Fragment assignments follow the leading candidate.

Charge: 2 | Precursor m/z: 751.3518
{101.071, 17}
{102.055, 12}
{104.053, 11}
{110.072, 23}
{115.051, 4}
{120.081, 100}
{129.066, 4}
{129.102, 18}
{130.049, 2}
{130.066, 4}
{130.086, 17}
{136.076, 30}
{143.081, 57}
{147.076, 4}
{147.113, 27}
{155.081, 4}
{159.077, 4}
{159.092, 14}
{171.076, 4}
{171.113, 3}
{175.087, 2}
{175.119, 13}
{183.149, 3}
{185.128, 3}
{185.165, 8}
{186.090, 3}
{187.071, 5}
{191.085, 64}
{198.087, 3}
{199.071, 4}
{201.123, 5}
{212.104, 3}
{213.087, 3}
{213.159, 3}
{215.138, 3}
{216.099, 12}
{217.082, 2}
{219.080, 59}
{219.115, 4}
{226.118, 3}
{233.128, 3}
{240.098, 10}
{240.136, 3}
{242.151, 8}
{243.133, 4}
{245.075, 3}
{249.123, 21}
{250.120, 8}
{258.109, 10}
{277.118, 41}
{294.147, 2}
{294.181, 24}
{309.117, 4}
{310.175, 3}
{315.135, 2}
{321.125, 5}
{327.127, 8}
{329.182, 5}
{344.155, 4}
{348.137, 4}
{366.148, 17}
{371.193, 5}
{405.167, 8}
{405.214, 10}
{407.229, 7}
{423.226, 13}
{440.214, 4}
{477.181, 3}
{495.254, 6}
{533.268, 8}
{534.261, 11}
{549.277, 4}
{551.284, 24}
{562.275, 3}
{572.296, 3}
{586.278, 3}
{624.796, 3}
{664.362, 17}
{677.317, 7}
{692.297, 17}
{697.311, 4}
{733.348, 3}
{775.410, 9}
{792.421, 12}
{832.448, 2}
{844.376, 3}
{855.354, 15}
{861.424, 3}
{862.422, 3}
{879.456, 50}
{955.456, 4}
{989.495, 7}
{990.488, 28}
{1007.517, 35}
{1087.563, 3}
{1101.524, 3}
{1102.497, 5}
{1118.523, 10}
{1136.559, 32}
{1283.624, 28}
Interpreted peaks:
y1	147.113
y2	294.181
y3	423.226
y4	551.284
y5	664.362
y6	792.421
y7	879.456
y8	1007.517
y9	1136.559
y10	1283.624
b2	219.080
b3	366.148
y1-18	129.102
y1-17	130.086
y3-18	405.214
y4-18	533.268
y4-17	534.261
y7-17	862.422
y8-17	990.488
y8-18^2	495.254
b3-18	348.137
b4-18	477.181
a2	191.085
int QS-18	198.087
int QS	216.099
int EQ-18	240.098
int QI	242.151
int FE-28	249.123
int EQ	258.109
int FE	277.118
int SQI	329.182
int QSQ	344.155
int IQE	371.193
Q immonium	101.071
E immonium	102.055
M immonium	104.053
F immonium	120.081
Best match: SMFEQSQIQEFK
Confidence: 0.99
PTMs: none
Calculated monoisotopic mass: 1500.6919 Da
Matched intensity: 66%
Bonds covered: 10 of 11
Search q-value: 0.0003
Observed mass: 1500.689 Da
Specificity: one end was not made by the enzyme
Stretches of unproven order: S1-M2

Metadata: Sample source (organism): Danio rerio. Sample conditions: material: larval heads. The sample was digested using trypsin. Instrument of acquisition: Q Exactive. Multiply charged fragments may be listed at their singly charged m/z, since the data were charge-deconvoluted.